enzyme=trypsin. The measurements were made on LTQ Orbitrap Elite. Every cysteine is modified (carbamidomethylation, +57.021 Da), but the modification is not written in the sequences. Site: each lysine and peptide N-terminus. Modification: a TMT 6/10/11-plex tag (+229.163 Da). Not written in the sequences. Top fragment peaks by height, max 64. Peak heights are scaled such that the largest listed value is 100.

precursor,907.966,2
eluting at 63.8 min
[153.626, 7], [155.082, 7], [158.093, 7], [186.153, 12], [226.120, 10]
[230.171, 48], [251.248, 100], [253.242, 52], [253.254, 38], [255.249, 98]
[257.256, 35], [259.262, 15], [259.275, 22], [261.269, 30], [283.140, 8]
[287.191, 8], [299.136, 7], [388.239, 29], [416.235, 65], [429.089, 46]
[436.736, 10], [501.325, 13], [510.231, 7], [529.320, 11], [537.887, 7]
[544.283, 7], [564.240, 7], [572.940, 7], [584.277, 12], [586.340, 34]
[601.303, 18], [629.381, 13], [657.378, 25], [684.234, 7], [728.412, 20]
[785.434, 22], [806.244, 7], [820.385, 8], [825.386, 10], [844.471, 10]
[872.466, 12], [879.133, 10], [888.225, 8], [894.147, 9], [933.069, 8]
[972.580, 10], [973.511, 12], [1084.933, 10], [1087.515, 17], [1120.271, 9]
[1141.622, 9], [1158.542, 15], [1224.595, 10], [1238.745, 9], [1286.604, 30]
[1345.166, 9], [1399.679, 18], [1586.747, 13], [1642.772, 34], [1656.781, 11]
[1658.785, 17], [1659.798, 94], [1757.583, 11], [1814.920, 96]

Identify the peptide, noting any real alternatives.
#1 GEIGAAGSTGPSGPQGSR (very strong)

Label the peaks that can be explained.
1814.920 (precursor); 416.235 (b2); 230.171 (tag ion); 586.340 (b4); 1286.604 (y15); 388.239 (a2); 657.378 (b5); 785.434 (b7); 728.412 (b6); 1399.679 (y16); 601.303 (y6); 1087.515 (y12); 1158.542 (y13); 629.381 (a5); 501.325 (a3); 584.277 (y6-NH3); 872.466 (b8); 973.511 (b9); 529.320 (b3); 825.386 (y9-NH3); 844.471 (a8); 287.191 (b1); 283.140 (internal-GPQ); 299.136 (internal-GPSG); 544.283 (y5); 158.093 (y1-NH3)

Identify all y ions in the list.
y5, y6, y12, y13, y15 and y16.

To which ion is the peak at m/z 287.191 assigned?
m/z 287.191 = b1; the first residue (G), charge 1+.

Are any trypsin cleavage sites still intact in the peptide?
Zero.